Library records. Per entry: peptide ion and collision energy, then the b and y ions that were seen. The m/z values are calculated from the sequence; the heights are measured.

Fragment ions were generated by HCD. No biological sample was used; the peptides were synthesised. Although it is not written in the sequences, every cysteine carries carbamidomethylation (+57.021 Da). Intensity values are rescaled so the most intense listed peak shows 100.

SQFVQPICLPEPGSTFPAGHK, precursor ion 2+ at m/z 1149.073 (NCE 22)
[363.166,32] b(3); [462.235,38] b(4)
[509.283,16] y(5); [590.293,60] b(5)
[800.430,21] b(7); [854.430,73] y(16)^2
[918.459,51] y(17)^2; [967.993,21] y(18)^2
[998.505,58] y(10); [1041.527,36] y(19)^2
[1073.545,61] b(9); [1076.020,36] b(20)^2
[1224.601,99] y(12); [1299.640,35] b(11)
[1337.685,19] y(13); [1497.715,13] y(14)
[1707.852,100] y(16)

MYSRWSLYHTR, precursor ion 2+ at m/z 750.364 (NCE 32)
[175.119,100] y(1); [276.167,22] y(2)
[295.111,24] b(2); [382.143,7] b(3)
[413.226,25] y(3); [538.244,37] b(4)
[559.796,9] y(8)^2; [576.289,31] y(4)
[603.312,11] y(9)^2; [612.785,24] b(9)^2
[663.308,29] b(10)^2; [684.844,6] y(10)^2
[689.373,18] y(5); [724.324,10] b(5)
[776.405,54] y(6); [811.356,4] b(6)
[924.440,19] b(7); [962.484,75] y(7)
[1087.503,65] b(8); [1224.562,19] b(9)
[1325.609,19] b(10)

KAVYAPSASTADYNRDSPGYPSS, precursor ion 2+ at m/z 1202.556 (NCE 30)
[193.082,2] y(2); [200.139,8] b(2)
[290.135,36] y(3); [299.208,27] b(3)
[453.198,4] y(4); [462.271,29] b(4)
[533.308,100] b(5); [607.272,19] y(6)
[630.361,3] b(6); [694.304,8] y(7)
[717.393,3] b(7); [788.430,9] b(8)
[875.462,3] b(9); [936.406,4] y(18)^2
[965.432,2] y(9); [1047.547,2] b(11)
[1057.993,9] b(20)^2; [1079.475,2] y(10)
[1162.574,5] b(12); [1242.539,8] y(11)
[1357.566,2] y(12)

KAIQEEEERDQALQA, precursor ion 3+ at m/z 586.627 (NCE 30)
[200.139,1] b(2); [218.114,10] y(2)
[285.666,1] b(5)^2; [313.223,3] b(3)
[331.198,1] y(3); [441.282,1] b(4)
[557.280,1] b(9)^2; [570.325,1] b(5)
[614.794,5] b(10)^2; [678.823,30] b(11)^2
[699.367,1] b(6); [714.342,100] b(12)^2
[770.884,56] b(13)^2; [828.410,1] b(7)
[834.913,8] b(14)^2

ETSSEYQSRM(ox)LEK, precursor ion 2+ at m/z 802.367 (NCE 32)
[147.113,88] y(1); [231.098,19] b(2)
[276.155,66] y(2); [389.239,27] y(3)
[535.769,18] y(8)^2; [536.275,19] y(4)
[643.806,21] y(10)^2; [687.322,100] y(11)^2
[737.846,63] y(12)^2; [779.408,79] y(6)
[907.467,52] y(7); [1068.459,26] b(9)
[1070.530,75] y(8); [1199.573,22] y(9)
[1457.621,23] b(12)

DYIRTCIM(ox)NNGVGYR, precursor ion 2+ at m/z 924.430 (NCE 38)
[175.119,100] y(1); [279.098,85] b(2)
[392.182,32] b(3); [395.204,29] y(3)
[548.283,36] b(4); [551.294,31] y(5)
[779.379,35] y(7); [922.445,28] b(7)

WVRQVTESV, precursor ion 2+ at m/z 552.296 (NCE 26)
[118.086,21] y(1); [205.118,70] y(2)
[286.155,7] b(2); [334.161,6] y(3)
[385.719,9] b(6)^2; [435.209,6] y(4)
[442.256,4] b(3); [450.240,19] b(7)^2
[493.756,16] b(8)^2; [534.277,6] y(5)
[570.315,5] b(4); [669.383,36] b(5)
[770.431,36] b(6); [818.437,26] y(7)
[899.473,100] b(7); [917.505,6] y(8)
[986.505,29] b(8)